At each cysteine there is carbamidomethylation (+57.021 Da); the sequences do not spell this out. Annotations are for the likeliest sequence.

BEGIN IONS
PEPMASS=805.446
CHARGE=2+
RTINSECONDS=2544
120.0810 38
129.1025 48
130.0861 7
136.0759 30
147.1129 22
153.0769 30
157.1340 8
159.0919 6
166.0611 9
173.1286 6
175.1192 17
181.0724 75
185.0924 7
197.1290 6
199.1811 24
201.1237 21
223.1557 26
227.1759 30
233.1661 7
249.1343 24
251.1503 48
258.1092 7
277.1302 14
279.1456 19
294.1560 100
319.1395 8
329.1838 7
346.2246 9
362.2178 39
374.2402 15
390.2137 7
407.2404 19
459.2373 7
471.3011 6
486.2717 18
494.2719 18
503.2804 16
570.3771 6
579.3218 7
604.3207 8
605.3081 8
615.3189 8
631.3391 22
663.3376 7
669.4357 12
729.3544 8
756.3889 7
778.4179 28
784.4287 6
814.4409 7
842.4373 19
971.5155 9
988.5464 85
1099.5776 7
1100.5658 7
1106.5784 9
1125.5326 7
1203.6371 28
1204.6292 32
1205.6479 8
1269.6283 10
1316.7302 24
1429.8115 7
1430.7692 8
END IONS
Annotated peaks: 294.1560 = b2; 988.5464 = y8; 181.0724 = b1; 129.1025 = y1-H2O; 120.0810 = immonium F; 227.1759 = int. LL; 153.0769 = a1; 1203.6371 = y10; 199.1811 = int. LL-CO; 1316.7302 = y11; 147.1129 = y1; 631.3391 = y5; 201.1237 = int. LS; 407.2404 = b3; 494.2719 = b4; 486.2717 = int. QPLF; 503.2804 = y4; 374.2402 = y3; 971.5155 = y8-NH3; 605.3081 = b5-NH3; 604.3207 = b5-H2O; 729.3544 = int. PLFQEN; 1429.8115 = y12; 329.1838 = int. LSQ; 130.0861 = y1-NH3; 258.1092 = int. QE; 1099.5776 = y9-NH3; 173.1286 = int. LS-CO
Putative peptide: [+43.0058]-HLLSQPLFQENLK (confidence 90%)
Modifications: carbamylation on the N-terminus; Molecular formula: C73H116N20O21; Matched intensity: 59%; Backbone bonds with an ion: 9 of 12; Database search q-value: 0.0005; Taxon: Mus musculus

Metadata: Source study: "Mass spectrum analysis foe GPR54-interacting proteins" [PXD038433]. The biological source of the sample is Mus musculus. Sample conditions: strain: RAW264.7; material: macrophage cell line whole-cell lysate; time: 20 minutes; extract: anti-Gpr54 immunoprecipitation, on-bead tryptic digest. Peptides were generated by digestion with trypsin. Instrument: Q Exactive (fragmentation by HCD).